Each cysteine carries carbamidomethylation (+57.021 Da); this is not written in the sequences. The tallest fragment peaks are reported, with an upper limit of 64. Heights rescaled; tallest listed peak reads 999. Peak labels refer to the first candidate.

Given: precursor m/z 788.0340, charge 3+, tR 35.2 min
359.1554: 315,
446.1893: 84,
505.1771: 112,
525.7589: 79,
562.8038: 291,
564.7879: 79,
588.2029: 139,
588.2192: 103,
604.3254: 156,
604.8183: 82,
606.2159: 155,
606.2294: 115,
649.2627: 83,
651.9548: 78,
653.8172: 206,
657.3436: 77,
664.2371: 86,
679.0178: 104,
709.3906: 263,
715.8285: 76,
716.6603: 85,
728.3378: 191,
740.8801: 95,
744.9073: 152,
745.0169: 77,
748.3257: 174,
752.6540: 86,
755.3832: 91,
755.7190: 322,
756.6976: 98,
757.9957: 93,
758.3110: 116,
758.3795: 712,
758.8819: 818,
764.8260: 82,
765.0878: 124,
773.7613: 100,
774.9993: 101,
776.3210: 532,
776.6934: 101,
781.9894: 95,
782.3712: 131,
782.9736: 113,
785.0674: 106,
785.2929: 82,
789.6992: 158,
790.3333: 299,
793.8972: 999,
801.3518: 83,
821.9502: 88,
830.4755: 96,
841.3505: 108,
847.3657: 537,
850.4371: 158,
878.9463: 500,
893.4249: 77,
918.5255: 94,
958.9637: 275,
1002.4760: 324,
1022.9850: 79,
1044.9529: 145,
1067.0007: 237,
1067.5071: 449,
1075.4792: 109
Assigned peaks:
y10^2: 562.8038
y13^2: 758.3795
y14^2: 793.8972
y15^2: 850.4371
y16^2: 878.9463
y17^2: 958.9637
y18^2: 1002.4760
y19^2: 1067.0007
b3: 359.1554
b4: 446.1893
b5: 606.2159
b7: 776.3210
b8: 847.3657
b19^2: 1044.9529
y11-98^2: 604.3254
y13-98^2: 709.3906
y14-98^2: 744.9073
b5-18: 588.2029
b7-18: 758.3110
a7: 748.3257
precursor-98^3: 755.3832
precursor-17^3: 782.3712
y13^2 13C: 758.8819
y19^2 13C: 1067.5071
Best hit: TQESCGIAPLT[+79.9663]PSQSPKPEVR
Assignment confidence: 85%
Other possibilities: TQESCGIAPLTPSQS[+79.9663]PKPEVR (prob. 10%)
PTMs: phosphorylation on T11
Precursor error: -9.9 ppm
Bond coverage: 9 of 20
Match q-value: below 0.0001
Protein: Heat shock 70 kDa protein 12B (HSPA12B, Q96MM6)
Protein's organism: Homo sapiens
Neutral mass: 2361.080 Da

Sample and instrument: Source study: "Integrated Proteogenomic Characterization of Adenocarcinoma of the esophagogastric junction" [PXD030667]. Taxon: Homo sapiens. Protease: trypsin. These spectra were measured on autoflex.